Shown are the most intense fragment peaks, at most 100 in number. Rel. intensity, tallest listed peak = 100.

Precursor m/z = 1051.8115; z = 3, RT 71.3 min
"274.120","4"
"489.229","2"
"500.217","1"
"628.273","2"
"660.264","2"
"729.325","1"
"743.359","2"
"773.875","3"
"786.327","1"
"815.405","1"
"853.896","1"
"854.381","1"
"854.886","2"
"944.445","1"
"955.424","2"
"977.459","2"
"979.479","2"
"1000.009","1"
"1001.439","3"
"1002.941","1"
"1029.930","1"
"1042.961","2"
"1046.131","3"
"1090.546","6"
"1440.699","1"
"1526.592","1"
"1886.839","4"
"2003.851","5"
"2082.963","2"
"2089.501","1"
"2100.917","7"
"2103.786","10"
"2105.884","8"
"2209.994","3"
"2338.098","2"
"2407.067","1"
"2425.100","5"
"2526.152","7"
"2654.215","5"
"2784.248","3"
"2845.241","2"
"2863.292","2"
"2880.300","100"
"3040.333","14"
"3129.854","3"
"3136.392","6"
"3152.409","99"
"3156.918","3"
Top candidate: IC[+57.0215]PEQTSQDQFLC[+57.0215]GNDGIIYASAC[+57.0215]HLR
Confidence in the match: probable, 90%
Calculated monoisotopic mass: 3152.4114 Da
Mass error: +0.4 ppm
Matched intensity: 49%
Bond coverage: 12 of 26
From protein: Activin-binding protein (FST, A0A673VPX0)
Measured neutral mass: 3152.413 Da
Fragment ions: y6 743.359; y8 977.459; y8^2+ 489.229; y9 1090.546; y14^2+ 773.875; y15^2+ 853.896; y19 2209.994; y20 2338.098; y21 2425.100; y22 2526.152; y23 2654.215; y25 2880.300; y26 3040.333; b2 274.120; b4 500.217; b5 628.273; b6 729.325; y21-H2O 2407.067; y25-NH3 2863.292; prec-NH3^3+ 1046.131

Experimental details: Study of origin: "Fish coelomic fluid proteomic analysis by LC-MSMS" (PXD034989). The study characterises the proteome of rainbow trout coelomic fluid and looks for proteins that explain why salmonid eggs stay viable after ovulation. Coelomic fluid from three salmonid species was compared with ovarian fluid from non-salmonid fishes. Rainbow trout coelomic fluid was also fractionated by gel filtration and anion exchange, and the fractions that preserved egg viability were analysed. The protein sample was treated with trypsin for digestion. The measurements were made on timsTOF Pro.